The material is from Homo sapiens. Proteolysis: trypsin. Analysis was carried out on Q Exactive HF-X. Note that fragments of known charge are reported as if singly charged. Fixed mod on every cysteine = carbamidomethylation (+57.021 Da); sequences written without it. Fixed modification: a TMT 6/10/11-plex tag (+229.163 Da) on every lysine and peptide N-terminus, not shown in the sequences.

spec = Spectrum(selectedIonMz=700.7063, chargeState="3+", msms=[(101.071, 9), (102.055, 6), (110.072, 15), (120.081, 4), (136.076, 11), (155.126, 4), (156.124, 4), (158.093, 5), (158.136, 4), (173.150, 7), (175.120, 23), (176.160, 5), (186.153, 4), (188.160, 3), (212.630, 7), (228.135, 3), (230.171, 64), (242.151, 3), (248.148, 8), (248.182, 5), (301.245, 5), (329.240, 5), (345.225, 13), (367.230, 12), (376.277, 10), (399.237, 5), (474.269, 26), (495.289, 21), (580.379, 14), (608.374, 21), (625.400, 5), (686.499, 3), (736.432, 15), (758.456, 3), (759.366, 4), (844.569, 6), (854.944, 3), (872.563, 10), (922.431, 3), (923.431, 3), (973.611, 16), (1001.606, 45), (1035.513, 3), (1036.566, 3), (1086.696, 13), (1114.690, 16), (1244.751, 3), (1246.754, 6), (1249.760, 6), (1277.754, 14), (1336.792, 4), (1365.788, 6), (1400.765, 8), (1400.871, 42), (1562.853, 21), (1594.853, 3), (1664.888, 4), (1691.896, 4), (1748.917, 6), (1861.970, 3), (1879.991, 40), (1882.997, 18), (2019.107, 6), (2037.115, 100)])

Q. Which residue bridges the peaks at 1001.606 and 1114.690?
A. Here the gap is 113.084, a match for leucine or isoleucine (L/I) with its residue mass of 113.084.

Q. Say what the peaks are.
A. [(175.120, "y1"), (345.225, "y3"), (474.269, "y4"), (329.240, "b1"), (686.499, "b2"), (872.563, "b4"), (1001.606, "b5"), (1114.690, "b6"), (1277.754, "b7"), (158.093, "y1-NH3"), (759.366, "y7-CH4SO"), (922.431, "y8-CH4SO"), (1035.513, "y9-CH4SO"), (1562.853, "b10-CH4SO"), (1691.896, "b11-CH4SO"), (1748.917, "b12-CH4SO"), (301.245, "a1"), (844.569, "a4"), (973.611, "a5"), (1086.696, "a6"), (1249.760, "a7"), (102.055, "immonium E"), (136.076, "immonium Y"), (230.171, "tag ion"), (923.431, "y8-CH4SO 13C")]

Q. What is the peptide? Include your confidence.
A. VKGEEIYSM(ox)DEGIR
Conf.: 0.99

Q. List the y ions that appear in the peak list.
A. y1, y3 and y4.

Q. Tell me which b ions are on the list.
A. b1, b2, b4, b5, b6 and b7.